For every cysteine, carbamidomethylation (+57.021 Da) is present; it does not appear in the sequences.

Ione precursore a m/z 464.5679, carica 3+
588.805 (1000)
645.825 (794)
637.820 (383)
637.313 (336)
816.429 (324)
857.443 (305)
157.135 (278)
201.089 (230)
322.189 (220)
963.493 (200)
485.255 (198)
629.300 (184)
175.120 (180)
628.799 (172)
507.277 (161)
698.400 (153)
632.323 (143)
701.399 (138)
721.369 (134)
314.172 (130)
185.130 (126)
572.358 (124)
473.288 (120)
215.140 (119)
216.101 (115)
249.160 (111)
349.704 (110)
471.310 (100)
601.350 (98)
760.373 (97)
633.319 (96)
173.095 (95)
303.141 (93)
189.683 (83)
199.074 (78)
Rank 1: TNYRPQFYFR (secure, 99%)
Explained intensity: 55%
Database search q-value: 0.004
Observed mass: 1390.682 Da
Cleavage: one end was not made by the enzyme
Peak identities:
175.120,y1
199.074,b2-NH3
216.101,b2
322.189,y2
485.255,y3
507.277,y7++
588.805,y8++
632.323,b5
637.313,y9-NH3++
637.820,y9-NH3++ M+1
645.825,y9++
760.373,b6
857.443,y6

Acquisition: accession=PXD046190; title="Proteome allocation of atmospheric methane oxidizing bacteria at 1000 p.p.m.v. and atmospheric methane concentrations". Species in the dataset: Methylocystis rosea SV97 and Methylocapsa palsarum. Sample details: strain: MG08; material: cells from filter culture. The digesting enzyme was trypsin. The measurements used Orbitrap Exploris 480 as the mass spectrometer and HCD for fragmentation.